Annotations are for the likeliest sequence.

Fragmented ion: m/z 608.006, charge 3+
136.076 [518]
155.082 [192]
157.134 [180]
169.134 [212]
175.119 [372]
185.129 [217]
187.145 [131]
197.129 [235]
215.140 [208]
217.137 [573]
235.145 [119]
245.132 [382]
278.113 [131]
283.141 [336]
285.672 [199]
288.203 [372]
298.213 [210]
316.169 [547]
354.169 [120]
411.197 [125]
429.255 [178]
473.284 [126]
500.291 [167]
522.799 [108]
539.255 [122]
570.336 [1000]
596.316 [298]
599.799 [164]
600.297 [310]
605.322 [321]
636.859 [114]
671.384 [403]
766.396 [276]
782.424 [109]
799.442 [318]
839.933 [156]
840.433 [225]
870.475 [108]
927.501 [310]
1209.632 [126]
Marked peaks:
155.082  internal PG
157.134  internal LA-28
175.119  y1
185.129  internal LA
217.137  a2
245.132  b2
283.141  internal PGQ
285.672  y5^2
288.203  y2
298.213  internal LAI
316.169  b3
411.197  internal PGQGA
429.255  b4
473.284  y4
539.255  internal PGQGAQ
570.336  y5
596.316  y12-18^2
605.322  y12^2
671.384  y6
782.424  y7-17
799.442  y7
870.475  y8
927.501  y9
1209.632  y12
Best hit: MLAILAPGQGAQTPGQLR
Confidence: near certain, 99%
Mods: none | Molecular formula: C79H136N24O23S | Share of listed intensity explained: 69% | Cleavages seen: 12 of 17 | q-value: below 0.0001 | Source protein: [acyl-carrier-protein] S-malonyltransferase (FRAAL5668, Q0RE14) | Position in protein: 1-18 | Taxon: Frankia alni | Precursor neutral mass: 1820.996 Da

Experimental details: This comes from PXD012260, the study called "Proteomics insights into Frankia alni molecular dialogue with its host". Source species: Frankia alni ACN14a. Experimental condition: strain: ACN14a. The protein sample was treated with trypsin for digestion. Instrument | Q Exactive.